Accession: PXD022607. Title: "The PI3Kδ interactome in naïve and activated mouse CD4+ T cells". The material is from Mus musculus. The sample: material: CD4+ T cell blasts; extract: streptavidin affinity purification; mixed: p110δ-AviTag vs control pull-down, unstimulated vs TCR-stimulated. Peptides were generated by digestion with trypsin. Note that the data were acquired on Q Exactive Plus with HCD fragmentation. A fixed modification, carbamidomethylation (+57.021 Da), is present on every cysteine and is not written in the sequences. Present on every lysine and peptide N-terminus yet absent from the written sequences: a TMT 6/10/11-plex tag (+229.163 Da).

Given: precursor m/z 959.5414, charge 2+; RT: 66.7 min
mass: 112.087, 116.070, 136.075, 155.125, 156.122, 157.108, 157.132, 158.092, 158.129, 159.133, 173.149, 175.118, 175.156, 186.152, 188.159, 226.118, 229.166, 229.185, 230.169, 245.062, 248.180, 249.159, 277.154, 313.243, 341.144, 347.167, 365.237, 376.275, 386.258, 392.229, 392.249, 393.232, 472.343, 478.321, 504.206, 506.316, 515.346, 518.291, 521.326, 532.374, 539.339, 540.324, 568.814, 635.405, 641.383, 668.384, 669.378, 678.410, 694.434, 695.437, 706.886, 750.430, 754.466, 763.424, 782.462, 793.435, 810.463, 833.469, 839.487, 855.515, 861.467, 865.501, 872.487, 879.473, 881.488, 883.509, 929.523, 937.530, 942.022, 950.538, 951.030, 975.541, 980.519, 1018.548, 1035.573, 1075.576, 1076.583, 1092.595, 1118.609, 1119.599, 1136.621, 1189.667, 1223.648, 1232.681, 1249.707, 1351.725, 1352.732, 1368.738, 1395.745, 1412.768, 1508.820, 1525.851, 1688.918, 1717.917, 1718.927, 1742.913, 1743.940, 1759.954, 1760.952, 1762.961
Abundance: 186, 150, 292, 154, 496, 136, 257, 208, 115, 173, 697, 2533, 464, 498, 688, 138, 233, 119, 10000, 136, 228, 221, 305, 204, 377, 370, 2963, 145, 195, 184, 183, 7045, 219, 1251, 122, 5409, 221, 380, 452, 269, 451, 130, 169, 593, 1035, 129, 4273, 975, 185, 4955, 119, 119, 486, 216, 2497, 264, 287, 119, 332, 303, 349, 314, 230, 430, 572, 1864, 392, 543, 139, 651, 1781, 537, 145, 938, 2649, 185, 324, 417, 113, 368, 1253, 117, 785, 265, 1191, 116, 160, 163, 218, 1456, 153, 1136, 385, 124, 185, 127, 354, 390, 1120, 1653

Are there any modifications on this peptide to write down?
No, none.

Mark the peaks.
y1 +R (175.118), y2 +K (532.374), y3 +Y (695.437), y4 +D (810.463), y6 +PQ (1035.573), y6++ (518.291), y7 +T (1136.621), y7++ (568.814), y8 +L (1249.707), y9 +Y (1412.768), y9++ (706.886), y10 +L (1525.851), y10++ (763.424), b1 +Y (393.232), b2 +L (506.316), b3 +Y (669.378), b4 +L (782.462), b5 +T (883.509), b8 +PQD (1223.648), b10++ +YK (872.487), y1-H2O (157.108), y1-NH3 (158.092), y2-NH3 (515.346), y3-NH3 (678.410), y4-NH3 (793.435), y6-NH3 (1018.548), y7-H2O (1118.609), y7-NH3 (1119.599), y8-NH3 (1232.681), y9-NH3 (1395.745), y10-NH3 (1508.820), b5-H2O (865.501), a1 (365.237), a2 (478.321), a3 (641.383), a4 (754.466), a5 (855.515), parent-H2O++ (950.538), parent-NH3++ (951.030), int(PQ) (226.118), int(LY-CO) (249.159), int(LY) (277.154), int(PQD) (341.144), int(PQDY) (504.206), int(YK) (521.326), int(PQDYK) (861.467), imm(R-NH3) (112.087), imm(Y) (136.075), intact tag (230.169)

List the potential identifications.
YLYLTPQDYKR, probability 0.99